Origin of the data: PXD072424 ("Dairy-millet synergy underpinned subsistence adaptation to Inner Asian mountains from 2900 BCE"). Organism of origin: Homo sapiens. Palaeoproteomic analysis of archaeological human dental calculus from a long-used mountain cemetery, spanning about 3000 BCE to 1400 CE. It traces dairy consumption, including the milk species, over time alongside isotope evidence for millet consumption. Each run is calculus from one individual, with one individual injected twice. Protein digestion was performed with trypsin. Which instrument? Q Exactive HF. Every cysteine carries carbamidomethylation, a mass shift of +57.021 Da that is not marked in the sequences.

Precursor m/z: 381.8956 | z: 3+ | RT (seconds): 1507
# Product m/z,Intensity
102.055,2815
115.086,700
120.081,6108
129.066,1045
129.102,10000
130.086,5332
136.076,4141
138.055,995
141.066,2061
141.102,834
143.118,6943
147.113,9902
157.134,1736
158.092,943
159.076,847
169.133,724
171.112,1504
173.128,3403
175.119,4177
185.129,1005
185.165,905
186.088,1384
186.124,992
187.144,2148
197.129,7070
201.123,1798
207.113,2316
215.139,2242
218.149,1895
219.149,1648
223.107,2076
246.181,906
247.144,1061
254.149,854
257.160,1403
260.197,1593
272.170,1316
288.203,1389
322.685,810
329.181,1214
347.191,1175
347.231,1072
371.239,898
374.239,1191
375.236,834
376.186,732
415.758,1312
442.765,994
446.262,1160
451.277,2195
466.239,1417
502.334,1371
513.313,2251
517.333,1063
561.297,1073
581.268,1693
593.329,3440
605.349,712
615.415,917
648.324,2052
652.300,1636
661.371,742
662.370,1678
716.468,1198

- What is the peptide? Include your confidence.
  ELANTIKNIK
Reliability: very strong

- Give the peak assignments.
  a1 = 102.055; y1-H2O = 129.102; y1-NH3 = 130.086; y1 = 147.113; a2 = 215.139; y2 = 260.197; internal NTI = 329.181; y3 = 374.239; y7++ = 415.758; y8-NH3++ = 442.765; y8++ = 451.277; y4 = 502.334; y5 = 615.415; y6 = 716.468